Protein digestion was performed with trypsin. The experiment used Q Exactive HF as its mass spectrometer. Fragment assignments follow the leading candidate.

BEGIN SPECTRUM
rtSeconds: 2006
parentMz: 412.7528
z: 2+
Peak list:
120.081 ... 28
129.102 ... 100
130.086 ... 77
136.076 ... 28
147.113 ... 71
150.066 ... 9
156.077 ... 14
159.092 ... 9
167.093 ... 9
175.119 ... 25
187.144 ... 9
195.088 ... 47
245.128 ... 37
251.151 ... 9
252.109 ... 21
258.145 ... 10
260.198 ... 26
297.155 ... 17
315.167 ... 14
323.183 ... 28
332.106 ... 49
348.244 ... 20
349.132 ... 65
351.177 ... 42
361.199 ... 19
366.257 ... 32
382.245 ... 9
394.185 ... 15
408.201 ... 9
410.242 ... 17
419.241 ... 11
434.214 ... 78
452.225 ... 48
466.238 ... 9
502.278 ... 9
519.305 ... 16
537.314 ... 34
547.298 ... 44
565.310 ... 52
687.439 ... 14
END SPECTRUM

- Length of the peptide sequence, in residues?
  8 residues long.

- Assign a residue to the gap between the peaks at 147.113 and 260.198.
  Taking the difference yields 113.085, in agreement with leucine or isoleucine (L/I), residue mass 113.084.

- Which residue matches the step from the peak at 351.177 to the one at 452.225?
  Gap: 101.048 | Match: threonine (T) | Residue mass: 101.048

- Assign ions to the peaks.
  129.102,y1-H2O
434.214,b5-H2O
130.086,y1-NH3
147.113,y1
565.310,b6
452.225,b5
195.088,b2
547.298,b6-H2O
351.177,b4
537.314,a6
323.183,a4
260.198,y2
252.109,b3
315.167,int GGVT
687.439,y7
258.145,int GVT
167.093,a2

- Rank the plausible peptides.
  HGGVTLIK
Reliability: secure, 99%

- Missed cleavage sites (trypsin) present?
  The peptide contains none.

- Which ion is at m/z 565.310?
  m/z 565.310 is assigned as b6, that is, the first 6 residues (HGGVTL), charge 1+.

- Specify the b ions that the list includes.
  b2, b3, b4, b5 and b6.

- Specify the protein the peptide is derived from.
  GPI anchored protein, putative (AFUB_066710, B0Y6F1, Aspergillus fumigatus), residues 497 to 504.